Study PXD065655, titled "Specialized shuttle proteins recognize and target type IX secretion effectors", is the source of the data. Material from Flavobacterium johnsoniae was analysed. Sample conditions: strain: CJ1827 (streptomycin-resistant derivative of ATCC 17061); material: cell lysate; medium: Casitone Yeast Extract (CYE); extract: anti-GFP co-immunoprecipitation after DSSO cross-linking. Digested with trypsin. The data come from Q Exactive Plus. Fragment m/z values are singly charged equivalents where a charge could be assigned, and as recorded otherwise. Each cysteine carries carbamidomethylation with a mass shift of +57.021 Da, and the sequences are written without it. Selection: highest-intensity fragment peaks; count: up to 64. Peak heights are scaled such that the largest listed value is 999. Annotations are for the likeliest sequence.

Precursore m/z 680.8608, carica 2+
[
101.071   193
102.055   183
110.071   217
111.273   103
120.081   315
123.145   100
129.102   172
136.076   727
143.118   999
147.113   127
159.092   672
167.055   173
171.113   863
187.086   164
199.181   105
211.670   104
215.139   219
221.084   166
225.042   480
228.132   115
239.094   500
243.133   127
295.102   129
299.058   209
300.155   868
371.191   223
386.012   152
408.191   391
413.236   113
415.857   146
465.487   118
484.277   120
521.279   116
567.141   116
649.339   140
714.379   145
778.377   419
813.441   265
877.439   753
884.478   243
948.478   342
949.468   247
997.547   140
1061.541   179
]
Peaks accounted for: a2 (143.118) | b3 (300.155) | b2 (171.113) | y7 (877.439) | y6 (778.377) | y3 (408.191) | y8 (948.478) | y7-CH4SO (813.441) | y8-CH4SO (884.478) | int(EQI) (371.191) | int(LE-CO) (215.139) | imm(Q) (101.071) | imm(E) (102.055) | y1-H2O (129.102) | y6-CH4SO (714.379) | y5 (649.339) | y1 (147.113) | int(LE) (243.133) | b5 (484.277) | y4 (521.279) | b4 (413.236)
Peptide call: GLELAVEQIM[Oxidation]NK
Confidence: 99%
Theoretical neutral mass: 1359.7068 Da
Error: +0.2 ppm
Cleavages seen: 9 of 11
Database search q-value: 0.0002
Taxon: Flavobacterium johnsoniae
Order not shown by the fragments: G1-L2, M10-N11